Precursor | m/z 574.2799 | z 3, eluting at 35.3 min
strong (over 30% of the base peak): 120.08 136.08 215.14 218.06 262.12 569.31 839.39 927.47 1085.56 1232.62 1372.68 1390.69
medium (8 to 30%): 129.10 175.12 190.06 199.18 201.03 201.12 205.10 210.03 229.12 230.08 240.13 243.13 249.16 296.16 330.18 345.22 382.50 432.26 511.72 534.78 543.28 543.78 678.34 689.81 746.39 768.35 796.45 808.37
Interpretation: GC[+57.0215]IGTFSAMNLHSGLR
Confidence in the match: confident
Other possibilities: none found
Modified residues: carbamidomethylation on C2
Calculated monoisotopic mass: 1719.8185 Da
Bond coverage: 10 of 15
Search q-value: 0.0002
Order not fixed by the main ion series: G1-C2, G4-T5, S7-A8, N10-L11, G14-L15
Marked peaks:
175.12 → y1 +R
345.22 → y3 +GL
432.26 → y4 +S
569.31 → y5 +H
796.45 → y7 +NL
927.47 → y8 +M
1085.56 → y10 +SA
543.28 → y10^2
1232.62 → y11 +F
1390.69 → y13 +GT
218.06 → b2 +GC[+57.0215]
1372.68 → y13-H2O
190.06 → a2
120.08 → Imm-F

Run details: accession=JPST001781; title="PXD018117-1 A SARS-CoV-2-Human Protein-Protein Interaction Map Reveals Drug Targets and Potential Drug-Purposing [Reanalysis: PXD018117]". The sample was digested using trypsin. Mass spectrometer: Q Exactive Plus.